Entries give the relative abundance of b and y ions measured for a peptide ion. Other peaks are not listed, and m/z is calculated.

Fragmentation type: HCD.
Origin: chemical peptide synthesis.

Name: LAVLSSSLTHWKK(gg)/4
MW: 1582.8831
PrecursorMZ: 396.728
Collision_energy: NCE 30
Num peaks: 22
131.081 20 y(1)^2
185.128 999 b(2)
261.156 450 y(1)
284.197 929 b(3)
356.698 480 y(4)^2
389.251 340 y(2)
397.281 140 b(4)
407.222 519 y(5)^2
434.238 20 y(10)^3
463.764 290 y(6)^2
484.313 30 b(5)
507.280 539 y(7)^2
550.796 400 y(8)^2
575.330 629 y(3)
594.312 509 y(9)^2
650.854 190 y(10)^2
700.388 30 y(11)^2
712.389 370 y(4)
813.437 340 y(5)
926.521 60 y(6)
1013.553 50 y(7)
1100.585 30 y(8)

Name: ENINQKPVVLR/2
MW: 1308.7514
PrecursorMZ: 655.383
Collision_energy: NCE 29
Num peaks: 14
175.119 10 y(1)
244.093 360 b(2)
288.203 10 y(2)
357.177 90 b(3)
471.220 50 b(4)
477.298 60 y(8)^2
533.840 90 y(9)^2
583.393 70 y(5)
590.862 70 y(10)^2
599.278 80 b(5)
711.488 999 y(6)
839.546 240 y(7)
953.589 430 y(8)
1066.673 80 y(9)

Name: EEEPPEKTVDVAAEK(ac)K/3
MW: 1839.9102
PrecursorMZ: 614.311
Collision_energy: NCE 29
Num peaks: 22
147.113 60 y(1)
259.092 170 b(2)
294.671 40 y(5)^2
317.218 210 y(2)
344.205 10 y(6)^2
388.135 70 b(3)
446.261 120 y(3)
517.298 380 y(4)
565.824 60 y(10)^2
588.335 500 y(5)
630.346 20 y(11)^2
678.872 330 y(12)^2
687.404 140 y(6)
727.398 999 y(13)^2
791.920 40 y(14)^2
802.430 270 y(7)
901.499 40 y(8)
940.426 10 b(8)
1002.547 70 y(9)
1039.494 10 b(9)
1130.642 10 y(10)
1259.684 10 y(11)

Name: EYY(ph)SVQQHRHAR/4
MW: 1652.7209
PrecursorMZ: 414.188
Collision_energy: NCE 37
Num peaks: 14
175.119 669 y(1)
192.111 30 y(3)^2
226.130 40 y(5)^3
246.156 240 y(2)
270.162 170 y(4)^2
338.691 539 y(5)^2
344.525 30 y(8)^3
373.536 40 y(9)^3
383.215 609 y(3)
402.720 490 y(6)^2
466.750 999 y(7)^2
516.284 340 y(8)^2
559.800 699 y(9)^2
681.315 70 y(10)^2

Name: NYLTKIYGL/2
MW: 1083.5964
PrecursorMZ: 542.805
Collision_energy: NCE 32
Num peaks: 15
132.102 220 y(1)
189.123 340 y(2)
278.114 569 b(2)
352.187 190 y(3)
391.198 410 b(3)
465.271 100 y(4)
477.258 20 b(8)^2
492.245 90 b(4)
593.366 320 y(5)
694.413 999 y(6)
733.424 120 b(6)
807.497 729 y(7)
896.488 50 b(7)
953.509 30 b(8)
970.561 40 y(8)

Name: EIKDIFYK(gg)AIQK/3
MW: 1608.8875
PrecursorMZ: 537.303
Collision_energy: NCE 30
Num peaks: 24
147.113 599 y(1)
243.134 80 b(2)
275.171 320 y(2)
351.219 190 y(5)^2
371.229 60 b(3)
388.255 310 y(3)
432.751 390 y(6)^2
459.293 999 y(4)
486.256 190 b(4)
506.285 130 y(7)^2
562.827 30 y(8)^2
576.308 10 b(8)^2
599.340 250 b(5)
611.827 20 b(9)^2
620.340 10 y(9)^2
684.388 280 y(10)^2
701.430 699 y(5)
732.398 10 b(11)^2
740.930 20 y(11)^2
746.408 160 b(6)
864.494 410 y(6)
909.472 120 b(7)
1011.562 40 y(7)
1222.647 20 b(9)

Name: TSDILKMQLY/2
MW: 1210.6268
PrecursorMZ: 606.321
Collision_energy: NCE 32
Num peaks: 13
182.081 999 y(1)
189.087 719 b(2)
295.165 500 y(2)
304.114 949 b(3)
417.198 470 b(4)
530.282 200 b(5)
682.359 639 y(5)
789.417 270 b(7)
795.443 659 y(6)
908.527 220 y(7)
917.476 539 b(8)
1023.554 310 y(8)
1030.560 120 b(9)

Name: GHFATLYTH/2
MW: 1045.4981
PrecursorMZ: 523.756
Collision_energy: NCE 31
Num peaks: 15
156.077 509 y(1)
195.088 999 b(2)
257.124 300 y(2)
342.156 300 b(3)
413.193 70 b(4)
420.188 140 y(3)
495.246 80 y(8)^2
514.241 60 b(5)
533.272 60 y(4)
627.325 90 b(6)
634.320 100 y(5)
705.357 190 y(6)
790.388 80 b(7)
852.425 370 y(7)
891.436 30 b(8)

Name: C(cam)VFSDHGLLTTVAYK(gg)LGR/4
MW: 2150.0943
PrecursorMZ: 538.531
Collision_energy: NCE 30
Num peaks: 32
173.116 10 y(3)^2
175.119 140 y(1)
232.140 480 y(2)
260.106 390 b(2)
294.185 130 y(4)^2
345.224 959 y(3)
373.650 30 b(6)^2
375.716 559 y(5)^2
402.161 80 b(7)^2
407.175 40 b(3)
411.235 310 y(6)^2
458.703 100 b(8)^2
460.769 50 y(7)^2
511.293 50 y(8)^2
515.245 220 b(9)^2
565.769 140 b(10)^2
587.362 839 y(4)
616.292 140 b(11)^2
618.359 20 y(10)^2
631.339 70 y(16)^3
664.362 20 y(17)^3
701.345 50 b(13)^2
750.426 999 y(5)
803.314 30 b(7)
821.463 999 y(6)
916.398 140 b(8)
920.531 110 y(7)
1021.579 40 y(8)
1029.482 120 b(9)
1130.530 40 b(10)
1231.578 50 b(11)
1401.683 30 b(13)

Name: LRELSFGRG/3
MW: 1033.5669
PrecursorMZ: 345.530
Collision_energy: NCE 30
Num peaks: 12
200.121 60 b(3)^2
218.619 100 y(4)^2
232.140 60 y(2)
270.192 240 b(2)
289.162 999 y(3)
300.179 30 b(5)^2
399.235 599 b(3)
436.230 949 y(4)
461.249 100 y(8)^2
512.319 270 b(4)
523.262 470 y(5)
599.351 170 b(5)

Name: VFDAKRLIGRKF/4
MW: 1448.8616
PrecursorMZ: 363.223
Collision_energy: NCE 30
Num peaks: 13
166.086 80 y(1)
247.144 20 b(2)
294.181 40 y(2)
363.573 260 y(9)^3
401.916 240 y(10)^3
445.290 80 y(7)^2
450.938 270 y(11)^3
507.304 110 y(4)
509.338 210 y(8)^2
544.856 709 y(9)^2
602.370 999 y(10)^2
620.388 40 y(5)
733.472 40 y(6)

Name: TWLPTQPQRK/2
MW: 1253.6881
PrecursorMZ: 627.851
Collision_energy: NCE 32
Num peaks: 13
147.113 50 y(1)
288.134 969 b(2)
303.214 10 y(2)
379.219 20 y(6)^2
401.218 90 b(3)
427.746 350 y(7)^2
484.288 220 y(8)^2
528.325 160 y(4)
577.327 10 y(9)^2
656.384 40 y(5)
757.432 60 y(6)
854.484 999 y(7)
967.568 200 y(8)